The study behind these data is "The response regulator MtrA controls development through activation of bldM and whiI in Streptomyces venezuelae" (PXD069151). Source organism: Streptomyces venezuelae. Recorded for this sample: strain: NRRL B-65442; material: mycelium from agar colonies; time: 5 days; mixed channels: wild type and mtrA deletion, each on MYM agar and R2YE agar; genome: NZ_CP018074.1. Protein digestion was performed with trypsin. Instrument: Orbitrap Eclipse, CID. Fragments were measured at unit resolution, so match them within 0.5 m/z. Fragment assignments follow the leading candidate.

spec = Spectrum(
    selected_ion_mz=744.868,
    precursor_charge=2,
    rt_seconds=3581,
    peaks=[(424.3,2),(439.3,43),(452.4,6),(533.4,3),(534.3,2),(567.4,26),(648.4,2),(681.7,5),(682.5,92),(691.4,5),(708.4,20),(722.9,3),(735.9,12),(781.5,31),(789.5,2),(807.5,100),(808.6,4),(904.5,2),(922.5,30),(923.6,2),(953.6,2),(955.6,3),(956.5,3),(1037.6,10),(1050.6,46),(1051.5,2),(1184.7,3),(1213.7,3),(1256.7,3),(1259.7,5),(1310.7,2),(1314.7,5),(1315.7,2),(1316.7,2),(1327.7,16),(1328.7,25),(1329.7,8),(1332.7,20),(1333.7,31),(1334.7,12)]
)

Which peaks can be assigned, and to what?
807.5	y7
682.5	b3
1050.6	b7
439.3	y3
781.5	b4
922.5	y8
567.4	b2
708.4	y6
735.9	precursor-18^2
1037.6	y9
452.4	b1
1314.7	b9
691.4	y6-17
808.6	y7 M+1
1213.7	b8
1315.7	b9 M+1
789.5	y7-18
424.3	a1
904.5	y8-18
923.6	y8 M+1
1051.5	b7 M+1

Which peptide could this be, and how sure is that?
(+304.21)-FDDVPGDYTR
Confidence: high, 99%